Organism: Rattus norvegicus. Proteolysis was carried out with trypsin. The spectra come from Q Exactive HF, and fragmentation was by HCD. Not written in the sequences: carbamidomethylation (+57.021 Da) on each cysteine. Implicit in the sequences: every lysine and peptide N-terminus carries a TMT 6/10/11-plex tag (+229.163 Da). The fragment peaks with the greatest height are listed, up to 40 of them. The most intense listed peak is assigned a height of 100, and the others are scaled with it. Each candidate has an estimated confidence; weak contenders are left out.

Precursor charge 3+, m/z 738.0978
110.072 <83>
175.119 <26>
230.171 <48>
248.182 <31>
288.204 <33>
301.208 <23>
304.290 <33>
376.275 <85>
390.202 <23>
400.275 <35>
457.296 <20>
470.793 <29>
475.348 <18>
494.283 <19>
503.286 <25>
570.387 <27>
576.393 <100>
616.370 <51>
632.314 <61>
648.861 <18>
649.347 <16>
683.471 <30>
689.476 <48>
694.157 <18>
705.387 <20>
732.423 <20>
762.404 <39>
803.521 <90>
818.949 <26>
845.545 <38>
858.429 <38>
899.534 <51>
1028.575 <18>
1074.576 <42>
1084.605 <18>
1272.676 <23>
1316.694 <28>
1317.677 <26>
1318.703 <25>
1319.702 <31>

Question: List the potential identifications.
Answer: NLLLTDQGSTHNITVK
Posterior probability: 0.99

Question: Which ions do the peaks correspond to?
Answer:
- 376.275: y1
- 475.348: y2
- 576.393: y3
- 689.476: y4
- 803.521: y5
- 470.793: y6²⁺
- 457.296: b2
- 570.387: b3
- 683.471: b4
- 899.534: b6
- 1084.605: b8
- 1272.676: b10
- 705.387: b11²⁺
- 762.404: b12²⁺
- 818.949: b13²⁺
- 648.861: y10-NH3²⁺
- 732.423: p-NH3³⁺
- 110.072: imm(H)
- 230.171: intact tag

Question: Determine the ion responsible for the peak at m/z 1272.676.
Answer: Assignment for m/z 1272.676: b10, i.e. the first 10 residues (NLLLTDQGST), charge 1+.

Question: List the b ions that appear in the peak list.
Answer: b2, b3, b4, b6, b8, b10, b11, b12 and b13.

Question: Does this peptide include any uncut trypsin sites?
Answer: No site was missed.